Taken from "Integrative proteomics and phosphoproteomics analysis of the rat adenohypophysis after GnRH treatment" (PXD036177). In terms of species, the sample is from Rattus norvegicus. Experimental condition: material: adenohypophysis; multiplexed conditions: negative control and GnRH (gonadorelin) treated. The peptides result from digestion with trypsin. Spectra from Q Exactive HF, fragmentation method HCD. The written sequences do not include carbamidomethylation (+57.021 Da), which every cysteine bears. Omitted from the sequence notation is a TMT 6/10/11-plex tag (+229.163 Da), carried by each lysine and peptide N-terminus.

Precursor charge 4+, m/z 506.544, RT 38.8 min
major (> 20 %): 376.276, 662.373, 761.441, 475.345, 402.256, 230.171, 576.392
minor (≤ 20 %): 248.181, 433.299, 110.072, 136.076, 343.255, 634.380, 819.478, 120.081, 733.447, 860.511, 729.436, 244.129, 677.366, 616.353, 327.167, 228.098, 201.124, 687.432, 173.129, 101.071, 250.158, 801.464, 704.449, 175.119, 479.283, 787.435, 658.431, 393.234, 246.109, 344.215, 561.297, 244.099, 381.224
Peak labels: 376.276 y1; 475.345 y2; 576.392 y3; 704.449 y4; 819.478 y5; 402.256 b2; 662.373 b4; 761.441 b5; 860.511 b6; 344.215 y4-NH3++; 801.464 y5-H2O; 634.380 a4; 733.447 a5; 173.129 VT-CO internal; 201.124 VT internal; 228.098 TGS-H2O internal; 244.129 GSV internal; 246.109 TGS internal; 101.071 imm(Q); 136.076 imm(Y); 230.171 intact tag
Interpretation: TAPYVVTGSVDQTVK
Reliability: 99%
Modifications: only the fixed ones; Elemental formula: C85[13C]8H153N19[15N]2O28; Theoretical neutral mass: 2022.1403 Da; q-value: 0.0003; Taxon: Rattus norvegicus; Order not shown by the fragments: T1-A2, P3-Y4, T7-V10